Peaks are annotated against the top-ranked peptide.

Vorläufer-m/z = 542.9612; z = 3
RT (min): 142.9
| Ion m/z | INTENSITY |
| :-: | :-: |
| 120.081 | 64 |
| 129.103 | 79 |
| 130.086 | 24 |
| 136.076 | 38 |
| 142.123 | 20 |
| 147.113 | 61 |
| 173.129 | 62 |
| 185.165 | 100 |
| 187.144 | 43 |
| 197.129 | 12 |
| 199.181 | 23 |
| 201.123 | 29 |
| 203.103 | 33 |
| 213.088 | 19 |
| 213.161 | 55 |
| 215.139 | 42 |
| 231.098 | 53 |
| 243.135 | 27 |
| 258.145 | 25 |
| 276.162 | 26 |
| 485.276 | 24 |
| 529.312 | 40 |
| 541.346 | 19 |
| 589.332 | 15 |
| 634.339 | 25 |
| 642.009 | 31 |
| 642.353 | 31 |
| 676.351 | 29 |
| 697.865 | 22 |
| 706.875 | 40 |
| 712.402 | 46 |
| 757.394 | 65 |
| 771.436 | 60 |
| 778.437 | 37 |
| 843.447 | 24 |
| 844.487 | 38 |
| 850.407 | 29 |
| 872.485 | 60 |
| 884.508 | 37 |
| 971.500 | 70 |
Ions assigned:
- 120.081: imm(F)
- 129.103: y1-H2O
- 130.086: y1-NH3
- 147.113: y1
- 187.144: a2
- 197.129: b2-H2O
- 215.139: b2
- 258.145: y2-H2O
- 642.353: y10(2+)
- 697.865: y11-H2O(2+)
- 706.875: y11(2+)
- 757.394: y12(2+)
- 778.437: y6
Candidate peptides:
- LTETEFKFELLEK: 99%
Error: +4.0 ppm
Backbone bonds with an ion: 5 of 12
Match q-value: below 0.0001
Residues whose order the peaks leave open: T4-K7, F8-E12

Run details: organism=Mus musculus. Experimental condition: material: primary hepatocytes; genotype: liver-specific Cluh knockout. Proteins were proteolysed with trypsin. Tandem mass spectra were obtained on Q Exactive by means of HCD fragmentation.